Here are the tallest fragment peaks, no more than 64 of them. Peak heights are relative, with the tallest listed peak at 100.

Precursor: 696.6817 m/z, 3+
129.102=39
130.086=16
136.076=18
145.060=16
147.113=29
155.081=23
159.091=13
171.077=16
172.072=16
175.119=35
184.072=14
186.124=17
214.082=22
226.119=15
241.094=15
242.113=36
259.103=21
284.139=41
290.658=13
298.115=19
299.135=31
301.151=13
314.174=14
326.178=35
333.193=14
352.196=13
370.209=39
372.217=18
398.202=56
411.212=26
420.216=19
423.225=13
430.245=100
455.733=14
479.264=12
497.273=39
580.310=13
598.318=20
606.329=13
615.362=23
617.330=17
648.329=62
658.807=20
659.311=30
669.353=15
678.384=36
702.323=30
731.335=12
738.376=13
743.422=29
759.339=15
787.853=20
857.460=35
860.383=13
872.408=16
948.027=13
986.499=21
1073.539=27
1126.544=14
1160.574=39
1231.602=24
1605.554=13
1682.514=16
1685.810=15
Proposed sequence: PGSGVVTASTASSENGAGKPWK (0.99)
PTMs: none; Error: -2.4 ppm; Explained intensity: 53%; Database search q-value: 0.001; Organism: Homo sapiens; Precursor neutral mass: 2087.023 Da; Stretches of unproven order: P1-G2, S9-A11, G16-A17, G18-K19
Matched peaks: y(1)-H2O+ (129.10); y(1)-NH3+ (130.09); int GS (145.06); y(1)+ (147.11); b(2)+ (155.08); Imm-W (159.09); int NG (172.07); int GK (186.12); b(3)+ (242.11); int PW (284.14); b(4)+ (299.14); int GSGV (301.15); y(2)+ (333.19); a(5)+ (370.21); y(7)++ (372.22); b(5)+ (398.20); y(3)+ (430.25); b(6)-H2O+ (479.26); b(6)+ (497.27); b(7)-H2O+ (580.31); b(7)+ (598.32); y(5)+ (615.36); b(8)+ (669.35); b(9)-H2O+ (738.38); y(7)+ (743.42); y(8)+ (857.46); y(9)+ (986.50); y(10)+ (1073.54); y(11)+ (1160.57)

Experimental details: This one is from Homo sapiens. Doxycycline-induced (1 µg/mL, 24 h) tagged SLC in HEK 293 cells; NP-40 lysis, StrepTactin pulldown, SDS elution, SP3 trypsin/Lys-C digestion, C18 stage-tip; label-free nano-LC-MS/MS on Q Exactive with 50 cm C18 column. The sample: strain: HEK 293 Jump In T-REx; material: cells; genotype: overexpression of strep-HA-tagged SLC15A3; treatment: doxycycline induction; dose: 1 µg/mL doxycycline; time: 24 h induction; medium: high-glucose DMEM with 10% FBS; extract: StrepTactin affinity purification. Peptides were generated by digestion with trypsin. The mass spectrometer used was Q Exactive, with HCD as the fragmentation method.